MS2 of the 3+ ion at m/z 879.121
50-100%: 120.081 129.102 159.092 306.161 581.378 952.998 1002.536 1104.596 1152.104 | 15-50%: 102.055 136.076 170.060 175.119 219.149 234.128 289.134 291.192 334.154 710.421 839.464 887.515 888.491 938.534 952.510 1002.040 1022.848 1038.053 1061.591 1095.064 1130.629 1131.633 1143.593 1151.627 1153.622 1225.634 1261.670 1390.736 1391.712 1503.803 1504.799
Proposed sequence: WFNNAVEATVLEMKDGTLWALAR - 90%
Mods: none
Theoretical neutral mass: 2634.3264 Da
Matched intensity: 42%
Source protein: exo-alpha-sialidase (Amuc_1547, B2ULI1)
Protein positions: 212-234
Measured neutral mass: 2634.341 Da
Identified fragments: {"y1": 175.119, "y8": 887.515, "y9": 1002.536, "y10": 1130.629, "y11": 1261.670, "y12": 1390.736, "y13": 1503.803, "y17(2+)": 952.510, "y18(2+)": 1002.040, "b2": 334.154, "a2": 306.161, "E immonium": 102.055, "F immonium": 120.081, "W immonium": 159.092, "y10 iso1": 1131.633, "y13 iso1": 1504.799}

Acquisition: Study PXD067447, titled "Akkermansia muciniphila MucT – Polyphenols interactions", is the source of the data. The specimen is from Akkermansia muciniphila ATCC BAA-835. Recorded for this sample: strain: MucT (ATCC BAA-835); material: cells; medium: basal medium; treatment: vehicle control; time: 21 h. For digestion, trypsin was used. MS instrument: Orbitrap Exploris 480 | fragmentation: HCD.